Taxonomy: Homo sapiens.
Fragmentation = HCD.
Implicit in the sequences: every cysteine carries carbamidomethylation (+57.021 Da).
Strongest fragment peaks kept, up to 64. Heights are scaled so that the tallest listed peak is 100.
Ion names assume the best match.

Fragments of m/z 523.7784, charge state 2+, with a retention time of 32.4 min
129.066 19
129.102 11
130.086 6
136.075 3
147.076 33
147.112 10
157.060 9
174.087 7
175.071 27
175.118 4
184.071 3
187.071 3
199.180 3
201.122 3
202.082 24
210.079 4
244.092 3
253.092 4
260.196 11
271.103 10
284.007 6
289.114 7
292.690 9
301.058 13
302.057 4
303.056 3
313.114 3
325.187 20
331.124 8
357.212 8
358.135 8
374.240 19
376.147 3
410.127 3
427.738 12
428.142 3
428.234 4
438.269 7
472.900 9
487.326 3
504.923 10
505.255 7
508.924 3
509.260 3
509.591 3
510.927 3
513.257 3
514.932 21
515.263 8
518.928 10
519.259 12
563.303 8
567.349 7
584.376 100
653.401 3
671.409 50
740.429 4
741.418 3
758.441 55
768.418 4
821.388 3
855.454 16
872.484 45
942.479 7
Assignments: 147.112 y1 +K | 260.196 y2 +L | 374.240 y3 +N | 487.326 y4 +L | 584.376 y5 +P | 292.690 y5++ | 671.409 y6 +S | 758.441 y7 +S | 872.484 y8 +N | 175.071 b2 +SS | 289.114 b3 +N | 376.147 b4 +S | 129.102 y1-H2O | 130.086 y1-NH3 | 357.212 y3-NH3 | 567.349 y5-NH3 | 653.401 y6-H2O | 740.429 y7-H2O | 741.418 y7-NH3 | 855.454 y8-NH3 | 427.738 y8-H2O++ | 428.234 y8-NH3++ | 157.060 b2-H2O | 271.103 b3-H2O | 358.135 b4-H2O | 147.076 a2 | 515.263 precursor-NH3++ | 174.087 internal SN-CO | 184.071 internal SN-H2O | 202.082 internal SN | 325.187 internal PLN | 438.269 internal PLNL
Sequences that fit:
  SSNSSPLNLK (secure)
Modified residues: none; Calculated monoisotopic mass: 1045.5404 Da; Precursor error: +1.8 ppm; Bond coverage: 8 of 9; Protein: Protein Daple (CCDC88C, Q9P219); Position in protein: 1580-1589; Protein's organism: Homo sapiens; Precursor neutral mass: 1045.542 Da